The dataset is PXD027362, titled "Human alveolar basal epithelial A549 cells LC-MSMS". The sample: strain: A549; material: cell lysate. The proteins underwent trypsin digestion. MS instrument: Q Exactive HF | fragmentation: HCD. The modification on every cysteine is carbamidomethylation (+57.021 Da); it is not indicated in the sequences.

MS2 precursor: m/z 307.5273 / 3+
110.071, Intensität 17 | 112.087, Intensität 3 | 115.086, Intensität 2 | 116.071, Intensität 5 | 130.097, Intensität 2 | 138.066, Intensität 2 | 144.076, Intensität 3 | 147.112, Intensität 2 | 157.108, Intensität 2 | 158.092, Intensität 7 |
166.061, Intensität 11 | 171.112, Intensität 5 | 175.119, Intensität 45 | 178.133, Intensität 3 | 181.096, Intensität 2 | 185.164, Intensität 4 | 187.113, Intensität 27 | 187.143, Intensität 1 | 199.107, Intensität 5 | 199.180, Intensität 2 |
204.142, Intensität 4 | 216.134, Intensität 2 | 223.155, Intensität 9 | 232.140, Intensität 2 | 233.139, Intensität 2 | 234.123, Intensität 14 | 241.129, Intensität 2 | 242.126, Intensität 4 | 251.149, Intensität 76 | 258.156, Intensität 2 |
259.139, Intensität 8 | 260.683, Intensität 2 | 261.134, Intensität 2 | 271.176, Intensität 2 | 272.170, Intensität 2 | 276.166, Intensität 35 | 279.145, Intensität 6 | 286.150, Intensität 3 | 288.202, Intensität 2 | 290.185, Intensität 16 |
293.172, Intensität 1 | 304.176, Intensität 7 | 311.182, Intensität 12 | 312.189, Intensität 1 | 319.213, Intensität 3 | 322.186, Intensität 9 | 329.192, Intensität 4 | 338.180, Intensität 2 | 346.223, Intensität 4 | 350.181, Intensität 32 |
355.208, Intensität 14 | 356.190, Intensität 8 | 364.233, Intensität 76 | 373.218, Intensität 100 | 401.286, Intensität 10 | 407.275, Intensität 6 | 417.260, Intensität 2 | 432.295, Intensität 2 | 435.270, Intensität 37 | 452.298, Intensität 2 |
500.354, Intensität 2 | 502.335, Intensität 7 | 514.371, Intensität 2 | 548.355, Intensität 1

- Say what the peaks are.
  y3 = 373.218 | b3 = 364.233 | b2 = 251.149 | y1 = 175.119 | b4 = 435.270 | y2 = 276.166 | y3++ = 187.113 | immonium H = 110.071 | y3-H2O = 355.208 | a2 = 223.155 | int. HLA = 322.186 | y2-NH3 = 259.139 | y3-NH3 = 356.190 | y1-NH3 = 158.092 | a4 = 407.275 | int. PT-CO = 171.112 | int. PT = 199.107 | b3-H2O = 346.223 | immonium R-NH3 = 112.087 | y2-H2O = 258.156 | b2-H2O = 233.139 | y1-H2O = 157.108 | b4-H2O = 417.260 | int. PT-H2O = 181.096 | b5 = 548.355 | int. IPT = 312.189

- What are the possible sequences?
  LHLAIPTR
Estimated probability: 99%

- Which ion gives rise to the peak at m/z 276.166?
  m/z 276.166 is y2: the last 2 residues (TR), charge 1+.

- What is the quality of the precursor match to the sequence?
  Calculated m/z 307.5274 implies an error of -0.3 ppm.

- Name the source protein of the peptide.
  GTP-binding protein 4 (GTPBP4, Q9BZE4), residues 360 to 367.

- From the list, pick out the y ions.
  y1, y2 and y3.